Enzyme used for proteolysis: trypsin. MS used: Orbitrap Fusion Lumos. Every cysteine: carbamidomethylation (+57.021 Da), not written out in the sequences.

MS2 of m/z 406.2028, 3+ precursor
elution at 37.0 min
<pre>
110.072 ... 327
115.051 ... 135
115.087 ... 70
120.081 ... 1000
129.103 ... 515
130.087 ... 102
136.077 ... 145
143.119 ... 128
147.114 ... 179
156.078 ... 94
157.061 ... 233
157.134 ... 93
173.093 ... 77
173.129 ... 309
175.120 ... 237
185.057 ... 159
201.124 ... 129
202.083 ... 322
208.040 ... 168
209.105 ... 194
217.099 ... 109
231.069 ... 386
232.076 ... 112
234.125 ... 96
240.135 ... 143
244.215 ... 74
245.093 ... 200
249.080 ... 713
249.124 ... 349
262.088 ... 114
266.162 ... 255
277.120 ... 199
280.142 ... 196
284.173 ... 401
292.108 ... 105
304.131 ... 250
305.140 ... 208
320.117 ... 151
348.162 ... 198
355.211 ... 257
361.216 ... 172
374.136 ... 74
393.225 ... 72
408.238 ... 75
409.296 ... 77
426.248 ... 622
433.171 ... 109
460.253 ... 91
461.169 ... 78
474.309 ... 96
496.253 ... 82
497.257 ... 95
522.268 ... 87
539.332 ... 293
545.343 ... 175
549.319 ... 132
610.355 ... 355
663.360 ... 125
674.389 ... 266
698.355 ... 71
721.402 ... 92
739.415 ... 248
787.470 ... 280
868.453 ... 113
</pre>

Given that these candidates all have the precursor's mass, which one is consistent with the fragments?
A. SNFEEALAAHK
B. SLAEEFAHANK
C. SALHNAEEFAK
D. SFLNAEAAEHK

Option A.

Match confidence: high, 99%
Labelled peaks: 110.072 imm. H; 120.081 imm. F; 129.103 y1-H2O; 130.087 y1-NH3; 147.114 y1; 185.057 b2-NH3; 202.083 b2; 266.162 y2-H2O; 280.142 internal-AAH; 284.173 y2; 355.211 y3; 393.225 internal-LAAH; 408.238 y4-H2O; 426.248 y4; 461.169 b4-NH3; 539.332 y5; 721.402 y7-H2O; 739.415 y7; 868.453 y8
Probable co-eluting peptide: VAEKLEALSVR [z=3] - 175.120 y1; 474.309 y4; 545.343 y5; 674.389 y6; 787.470 y7